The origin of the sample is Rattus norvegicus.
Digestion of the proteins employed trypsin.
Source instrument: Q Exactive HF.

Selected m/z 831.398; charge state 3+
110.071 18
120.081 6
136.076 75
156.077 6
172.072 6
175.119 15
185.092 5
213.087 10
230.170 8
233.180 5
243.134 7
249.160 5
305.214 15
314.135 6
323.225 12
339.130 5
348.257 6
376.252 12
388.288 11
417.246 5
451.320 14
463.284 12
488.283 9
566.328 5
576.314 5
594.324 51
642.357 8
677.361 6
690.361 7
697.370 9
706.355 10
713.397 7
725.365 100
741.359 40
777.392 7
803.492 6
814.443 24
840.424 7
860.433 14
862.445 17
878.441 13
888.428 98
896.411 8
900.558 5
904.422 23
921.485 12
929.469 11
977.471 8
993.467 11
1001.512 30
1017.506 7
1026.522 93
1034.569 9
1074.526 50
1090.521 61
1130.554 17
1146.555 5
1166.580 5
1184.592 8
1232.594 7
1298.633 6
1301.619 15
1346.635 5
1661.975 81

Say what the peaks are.
- 175.12: y1 +R
- 417.25: y3 +LE
- 488.28: y4 +A
- 706.36: y6 +AM(ox)
- 777.39: y7 +A
- 878.44: y8 +T
- 993.47: y9 +D
- 1090.52: y10 +P
- 376.25: b1 +(tmtpro)-A
- 463.28: b2 +S
- 594.32: b3 +M
- 725.37: b4 +M
- 888.43: b5 +Y
- 1001.51: b6 +L
- 1130.55: b7 +E
- 1301.62: b9 +NG
- 642.36: y6-CH4SO
- 713.40: y7-CH4SO
- 814.44: y8-CH4SO
- 860.43: y8-H2O
- 929.47: y9-CH4SO
- 1026.52: y10-CH4SO
- 1184.59: y12-CH4SO
- 1298.63: y13-CH4SO
- 576.31: b3-H2O
- 348.26: a1
- 566.33: a3
- 697.37: a4
- 172.07: internal NG
- 185.09: internal PD-CO
- 213.09: internal PD
- 243.13: internal LE
- 314.14: internal TPD
- 136.08: imm(Y)
- 305.21: whole tag

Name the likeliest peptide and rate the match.
(tmtpro)-ASMMYLENGTPDTAAM(ox)ALER
Confidence: almost certain

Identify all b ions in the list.
b1, b2, b3, b4, b5, b6, b7 and b9.